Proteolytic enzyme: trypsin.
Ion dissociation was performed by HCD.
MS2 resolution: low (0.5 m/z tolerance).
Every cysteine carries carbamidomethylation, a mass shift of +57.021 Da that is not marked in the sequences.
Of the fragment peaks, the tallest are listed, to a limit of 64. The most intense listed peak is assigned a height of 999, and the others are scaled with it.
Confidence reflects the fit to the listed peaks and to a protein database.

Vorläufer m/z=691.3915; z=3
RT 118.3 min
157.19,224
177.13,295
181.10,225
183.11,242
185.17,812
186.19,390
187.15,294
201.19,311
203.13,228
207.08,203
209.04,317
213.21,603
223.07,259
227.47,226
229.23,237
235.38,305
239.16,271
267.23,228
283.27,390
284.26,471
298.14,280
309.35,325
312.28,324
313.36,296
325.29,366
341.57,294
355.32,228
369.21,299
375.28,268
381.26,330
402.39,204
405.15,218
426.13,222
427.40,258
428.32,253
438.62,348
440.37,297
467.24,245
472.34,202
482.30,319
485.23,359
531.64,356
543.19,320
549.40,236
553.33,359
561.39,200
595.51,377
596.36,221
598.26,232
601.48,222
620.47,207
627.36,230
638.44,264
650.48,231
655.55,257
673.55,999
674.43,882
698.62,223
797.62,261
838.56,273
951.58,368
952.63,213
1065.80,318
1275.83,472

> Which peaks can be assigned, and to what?
185.17: a(2); 213.21: b(2); 1275.83: y(11); 284.26: b(3); 595.51: y(5); 951.58: y(8); 381.26: y(3); 482.30: y(4); 440.37: a(5); 298.14: y(5)++; 838.56: y(7) or y(15)++; 638.44: y(11)++; 797.62: b(8); 650.48: b(7)-H2O; 952.63: y(8) 13C; 561.39: b(11)++

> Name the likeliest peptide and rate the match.
VLALASLEPLNLDQITSFK
Certainty: near certain
Alternative assignments: n/a

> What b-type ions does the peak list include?
b2, b3, b8 and b11.